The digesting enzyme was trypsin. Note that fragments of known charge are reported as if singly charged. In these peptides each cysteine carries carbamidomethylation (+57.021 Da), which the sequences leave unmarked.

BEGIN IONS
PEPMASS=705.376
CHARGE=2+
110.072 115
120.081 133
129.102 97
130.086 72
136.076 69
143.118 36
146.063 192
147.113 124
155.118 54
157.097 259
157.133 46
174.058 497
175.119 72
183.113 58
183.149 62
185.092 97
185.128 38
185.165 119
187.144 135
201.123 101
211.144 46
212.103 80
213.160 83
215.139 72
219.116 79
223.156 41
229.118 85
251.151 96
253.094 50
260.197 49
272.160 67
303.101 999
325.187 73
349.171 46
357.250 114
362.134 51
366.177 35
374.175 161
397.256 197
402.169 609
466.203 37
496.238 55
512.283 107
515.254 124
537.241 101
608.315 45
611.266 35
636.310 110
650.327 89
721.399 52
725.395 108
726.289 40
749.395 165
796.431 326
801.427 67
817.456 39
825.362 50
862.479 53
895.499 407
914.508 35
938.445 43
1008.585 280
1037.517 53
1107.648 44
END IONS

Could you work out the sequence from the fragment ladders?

In neutral form, the 2+ precursor at m/z 705.376 has a mass of 1408.737 Da.

Reading the y ions from the C-terminus, with water plus a proton (19.018) as the start:
y1 147.113: +128.095 = K
y2 260.197: +113.084 = L/I
y3 397.256: +137.059 = H
y4 512.283: +115.027 = D
y6 725.395: +213.112 = maybe G + R, or N + V; order not shown
y7 796.431: +71.036 = A
y8 895.499: +99.068 = V
y9 1008.585: +113.086 = L/I
y10 1107.648: +99.063 = V
How far from the last y ion to MH+? 302.10 = a stretch of undetermined residues

b ladder as read from the N-terminus, with a proton (1.007) as the base:
b1 174.058: +173.051 = M with the terminal +42.01
b2 303.101: +129.043 = E
b3 402.169: +99.068 = V
b4 515.254: +113.085 = L/I

So far the sequence reads [Acetyl]-MEVLVA[gap 213.112]DHLK, with masses in place of the unread parts. L is written for L/I.

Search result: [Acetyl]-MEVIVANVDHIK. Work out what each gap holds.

NV weighs 213.111, for the gap of 213.112.
Calculated mass 1408.738 Da; observed 1408.737 Da.

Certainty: confident
Matched peaks: imm H at 110.072, y1-H2O at 129.102, y1-NH3 at 130.086, a1 at 146.063, y1 at 147.113, b1 at 174.058, int. VI-CO at 185.165, int. EV-CO at 201.123, int. VI at 213.160, int. HI-CO at 223.156, int. EV at 229.118, int. HI at 251.151, int. DH at 253.094, y2 at 260.197, b2 at 303.101, int. DHI at 366.177, a3 at 374.175, y3 at 397.256, b3 at 402.169, int. NVDH at 466.203, y4 at 512.283, b4 at 515.254, y6 at 725.395, y7 at 796.431, y8 at 895.499, y9 at 1008.585, y10 at 1107.648